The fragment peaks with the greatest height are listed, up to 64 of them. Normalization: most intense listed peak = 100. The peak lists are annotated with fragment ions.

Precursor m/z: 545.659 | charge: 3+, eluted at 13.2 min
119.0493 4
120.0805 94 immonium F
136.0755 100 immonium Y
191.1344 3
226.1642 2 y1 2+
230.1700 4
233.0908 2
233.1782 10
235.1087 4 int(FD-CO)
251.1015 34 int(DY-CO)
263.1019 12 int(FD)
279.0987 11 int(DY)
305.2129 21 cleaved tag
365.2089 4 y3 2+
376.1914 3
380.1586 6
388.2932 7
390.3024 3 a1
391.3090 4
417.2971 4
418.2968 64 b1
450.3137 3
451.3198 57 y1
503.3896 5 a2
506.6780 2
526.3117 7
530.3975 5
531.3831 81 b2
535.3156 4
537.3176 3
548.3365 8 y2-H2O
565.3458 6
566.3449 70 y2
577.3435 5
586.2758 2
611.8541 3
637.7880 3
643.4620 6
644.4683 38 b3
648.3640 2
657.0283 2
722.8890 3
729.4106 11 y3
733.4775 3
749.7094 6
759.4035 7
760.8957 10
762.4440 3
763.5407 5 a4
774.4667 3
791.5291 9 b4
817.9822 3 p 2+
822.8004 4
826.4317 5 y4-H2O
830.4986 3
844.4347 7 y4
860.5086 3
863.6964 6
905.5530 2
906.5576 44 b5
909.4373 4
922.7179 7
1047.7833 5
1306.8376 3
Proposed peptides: {"(+304.21)-LLLFDYDK(+304.21)": 0.99}
Elemental formula: C66[13C]14H125N11[15N]4O20
Calculated mass: 1633.9576 Da
Backbone bonds with an ion: 7 of 7
Protein match: Ubiquitin-like modifier-activating enzyme 5 (UBA5, Q9GZZ9)
Location: 100-107
Taxon: Homo sapiens
Neutral mass: 1633.955 Da

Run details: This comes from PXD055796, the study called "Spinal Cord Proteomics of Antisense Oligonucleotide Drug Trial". The sample was sourced from Homo sapiens. Sample conditions: run type: fraction series; material: spinal cord tissue; extract: high-pH reversed-phase peptide fraction; fraction: 23. The protein sample was treated with trypsin for digestion. Acquisition details: instrument Orbitrap Astral, fragmentation HCD.